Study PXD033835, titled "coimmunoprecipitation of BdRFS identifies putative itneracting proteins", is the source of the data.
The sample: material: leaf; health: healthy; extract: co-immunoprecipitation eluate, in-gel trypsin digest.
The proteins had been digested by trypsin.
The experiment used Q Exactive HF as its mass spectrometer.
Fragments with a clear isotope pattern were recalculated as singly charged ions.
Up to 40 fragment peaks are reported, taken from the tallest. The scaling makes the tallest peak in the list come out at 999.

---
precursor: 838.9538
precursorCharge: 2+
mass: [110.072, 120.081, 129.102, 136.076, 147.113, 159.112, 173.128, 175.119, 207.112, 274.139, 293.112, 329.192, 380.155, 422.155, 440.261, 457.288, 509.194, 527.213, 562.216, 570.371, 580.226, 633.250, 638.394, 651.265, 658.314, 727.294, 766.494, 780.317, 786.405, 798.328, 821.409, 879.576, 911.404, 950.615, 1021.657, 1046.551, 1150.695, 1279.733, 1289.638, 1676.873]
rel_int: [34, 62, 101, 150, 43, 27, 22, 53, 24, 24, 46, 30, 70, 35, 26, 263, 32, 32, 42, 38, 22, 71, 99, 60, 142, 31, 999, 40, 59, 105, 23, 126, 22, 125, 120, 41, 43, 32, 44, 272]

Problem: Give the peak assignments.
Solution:
immonium F 120.081
y1-H2O 129.102
immonium Y 136.076
y1 147.113
a2 207.112
YE internal 293.112
YEE internal 422.155
y4-NH3 440.261
y4 457.288
b4 527.213
y5 570.371
b6 727.294
y7 766.494
b7-H2O 780.317
b7 798.328
y8 879.576
y9 950.615
y10 1021.657
y11 1150.695
y12 1279.733

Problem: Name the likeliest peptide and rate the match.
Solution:
  FSYEEAAIPVIPGRK (confidence 99%)